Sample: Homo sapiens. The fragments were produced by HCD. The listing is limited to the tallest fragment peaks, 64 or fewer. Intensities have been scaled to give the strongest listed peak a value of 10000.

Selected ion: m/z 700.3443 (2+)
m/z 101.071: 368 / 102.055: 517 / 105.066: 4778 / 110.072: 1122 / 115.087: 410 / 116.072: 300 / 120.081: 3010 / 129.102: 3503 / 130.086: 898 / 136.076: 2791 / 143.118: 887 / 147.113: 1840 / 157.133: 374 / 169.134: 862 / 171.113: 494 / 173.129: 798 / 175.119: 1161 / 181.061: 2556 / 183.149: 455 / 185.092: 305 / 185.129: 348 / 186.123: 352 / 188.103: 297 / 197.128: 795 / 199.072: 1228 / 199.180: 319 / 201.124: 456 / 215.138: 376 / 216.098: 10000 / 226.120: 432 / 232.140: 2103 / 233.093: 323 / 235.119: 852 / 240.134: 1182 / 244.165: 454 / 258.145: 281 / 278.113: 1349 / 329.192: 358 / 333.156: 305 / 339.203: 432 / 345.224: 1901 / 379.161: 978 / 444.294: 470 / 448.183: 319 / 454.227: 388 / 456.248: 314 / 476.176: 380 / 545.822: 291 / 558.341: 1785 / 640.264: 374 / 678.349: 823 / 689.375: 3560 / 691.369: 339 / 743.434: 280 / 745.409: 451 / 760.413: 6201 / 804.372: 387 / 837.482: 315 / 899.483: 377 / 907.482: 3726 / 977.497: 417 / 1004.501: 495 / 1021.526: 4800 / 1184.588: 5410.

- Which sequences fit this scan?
  #1 SQYNFAMNVLGR [almost certain, 99%]

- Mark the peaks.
  101.071  Imm-Q
120.081  Imm-F
136.076  Imm-Y
143.118  int LG-CO
171.113  int LG
175.119  y1
188.103  a2
199.072  b2-NH3
216.098  b2
232.140  y2
278.113  int YN
333.156  int NFA
345.224  y3
379.161  b3
444.294  y4
476.176  b4-NH3
558.341  y5
689.375  y6
760.413  y7
907.482  y8
1004.501  y9-NH3
1021.526  y9
1184.588  y10

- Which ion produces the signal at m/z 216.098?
  m/z 216.098 is labelled b2, which refers to the first 2 residues (SQ), charge 1+.